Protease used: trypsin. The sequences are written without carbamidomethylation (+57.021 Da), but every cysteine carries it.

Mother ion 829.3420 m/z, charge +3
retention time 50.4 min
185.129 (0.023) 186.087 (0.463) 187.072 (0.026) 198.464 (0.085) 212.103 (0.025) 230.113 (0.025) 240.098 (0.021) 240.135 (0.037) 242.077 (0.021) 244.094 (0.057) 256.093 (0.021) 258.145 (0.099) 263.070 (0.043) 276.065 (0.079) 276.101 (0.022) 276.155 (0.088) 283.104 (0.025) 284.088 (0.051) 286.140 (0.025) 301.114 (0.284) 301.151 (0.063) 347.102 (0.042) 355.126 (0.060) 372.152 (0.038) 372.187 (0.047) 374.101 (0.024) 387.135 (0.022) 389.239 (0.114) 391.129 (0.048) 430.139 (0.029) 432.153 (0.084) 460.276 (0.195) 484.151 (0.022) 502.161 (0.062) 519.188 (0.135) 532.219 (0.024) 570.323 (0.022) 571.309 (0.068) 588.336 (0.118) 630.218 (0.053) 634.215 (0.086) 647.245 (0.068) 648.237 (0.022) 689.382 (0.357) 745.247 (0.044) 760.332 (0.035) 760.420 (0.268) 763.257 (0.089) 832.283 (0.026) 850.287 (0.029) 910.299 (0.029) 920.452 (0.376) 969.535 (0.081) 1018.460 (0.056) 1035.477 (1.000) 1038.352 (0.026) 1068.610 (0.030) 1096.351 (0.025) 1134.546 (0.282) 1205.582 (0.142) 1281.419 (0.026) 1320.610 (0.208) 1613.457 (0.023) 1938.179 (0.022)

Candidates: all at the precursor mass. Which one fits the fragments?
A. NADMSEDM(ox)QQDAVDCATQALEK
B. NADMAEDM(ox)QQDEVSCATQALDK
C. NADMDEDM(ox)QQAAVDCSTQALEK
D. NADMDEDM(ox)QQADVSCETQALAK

A - NADMSEDM(ox)QQDAVDCATQALEK.

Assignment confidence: very strong
Fragment ions:
276.16 → y2
389.24 → y3
460.28 → y4
588.34 → y5
689.38 → y6
760.42 → y7
920.45 → y8
1035.48 → y9
1134.55 → y10
1205.58 → y11
1320.61 → y12
186.09 → b2
301.11 → b3
432.15 → b4
519.19 → b5
763.26 → b7
910.30 → b8
1038.35 → b9
258.15 → y2-18
570.32 → y5-18
571.31 → y5-17
1018.46 → y9-17
283.10 → b3-18
284.09 → b3-17
502.16 → b5-17
630.22 → b6-18
745.25 → b7-18
185.13 → internal AL
187.07 → internal AD
212.10 → internal TQ-18
230.11 → internal TQ
244.09 → internal QD
263.07 → internal DM(ox)
276.07 → internal DC
276.10 → internal M(ox)Q
286.14 → internal DAV
301.15 → internal ATQ
347.10 → internal DCA
372.15 → internal QQD
372.19 → internal ATQA
391.13 → internal DM(ox)Q